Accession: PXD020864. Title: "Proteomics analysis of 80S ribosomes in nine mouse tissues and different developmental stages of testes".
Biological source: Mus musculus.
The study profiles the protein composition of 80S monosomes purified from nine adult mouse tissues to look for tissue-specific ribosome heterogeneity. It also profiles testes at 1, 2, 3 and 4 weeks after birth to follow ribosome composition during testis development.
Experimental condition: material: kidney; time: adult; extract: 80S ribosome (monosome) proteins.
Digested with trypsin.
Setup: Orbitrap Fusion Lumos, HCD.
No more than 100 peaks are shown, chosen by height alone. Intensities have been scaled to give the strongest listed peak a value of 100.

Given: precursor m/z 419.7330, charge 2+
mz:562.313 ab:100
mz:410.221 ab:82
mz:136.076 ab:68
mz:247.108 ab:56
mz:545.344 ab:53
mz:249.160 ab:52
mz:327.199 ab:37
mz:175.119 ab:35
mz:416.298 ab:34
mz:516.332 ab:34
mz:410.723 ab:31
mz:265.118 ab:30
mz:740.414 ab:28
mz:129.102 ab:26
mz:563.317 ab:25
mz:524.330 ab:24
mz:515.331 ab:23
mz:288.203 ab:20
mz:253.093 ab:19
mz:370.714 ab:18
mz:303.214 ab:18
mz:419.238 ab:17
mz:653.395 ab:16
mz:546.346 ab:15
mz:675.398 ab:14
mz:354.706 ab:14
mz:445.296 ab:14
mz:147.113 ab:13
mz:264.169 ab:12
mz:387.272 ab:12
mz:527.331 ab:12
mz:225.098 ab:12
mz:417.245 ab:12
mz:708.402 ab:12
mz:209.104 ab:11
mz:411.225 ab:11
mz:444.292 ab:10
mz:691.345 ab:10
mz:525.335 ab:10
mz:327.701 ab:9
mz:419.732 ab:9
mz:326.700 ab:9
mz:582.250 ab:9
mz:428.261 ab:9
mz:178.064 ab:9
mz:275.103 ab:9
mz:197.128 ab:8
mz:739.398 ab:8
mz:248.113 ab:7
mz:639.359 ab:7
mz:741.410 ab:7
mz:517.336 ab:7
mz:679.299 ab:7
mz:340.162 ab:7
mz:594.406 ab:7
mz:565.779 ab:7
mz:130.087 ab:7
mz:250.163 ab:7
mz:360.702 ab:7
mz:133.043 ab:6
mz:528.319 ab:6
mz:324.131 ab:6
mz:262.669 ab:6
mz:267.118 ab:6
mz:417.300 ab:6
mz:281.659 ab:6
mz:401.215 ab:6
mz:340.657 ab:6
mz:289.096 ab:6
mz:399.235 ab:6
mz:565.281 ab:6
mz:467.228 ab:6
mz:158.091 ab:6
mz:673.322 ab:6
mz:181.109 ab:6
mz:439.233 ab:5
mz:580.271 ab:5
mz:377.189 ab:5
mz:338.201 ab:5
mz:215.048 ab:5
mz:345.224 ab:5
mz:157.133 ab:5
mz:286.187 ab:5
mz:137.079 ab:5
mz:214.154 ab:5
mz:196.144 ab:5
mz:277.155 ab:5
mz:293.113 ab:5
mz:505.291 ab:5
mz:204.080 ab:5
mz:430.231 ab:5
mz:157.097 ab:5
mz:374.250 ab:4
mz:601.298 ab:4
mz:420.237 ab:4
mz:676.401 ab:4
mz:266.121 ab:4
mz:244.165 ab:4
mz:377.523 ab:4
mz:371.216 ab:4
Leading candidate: YIGMAKR
Match probability: 0.99
Modified residues: none | Elemental formula: C37H63N11O9S | Theoretical neutral mass: 837.4531 Da | Error: -2.0 ppm | Intensity explained: 27% | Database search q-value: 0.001 | Protein match: ADP-ribosylation factor-like protein 6-interacting protein 1 (Arl6ip1, Q9JKW0) | Taxon: Mus musculus
Annotation:
136.076 imm Y
137.079 imm Y isotope
158.091 y1-NH3
175.119 y1
249.160 a2
250.163 a2 isotope
277.155 b2
281.659 y5(2+)
286.187 y2-NH3
303.214 y2
338.201 y6(2+)
374.250 y3
419.732 prec(2+)
420.237 prec(2+) isotope
505.291 y4
562.313 y5
563.317 y5 isotope
675.398 y6
676.401 y6 isotope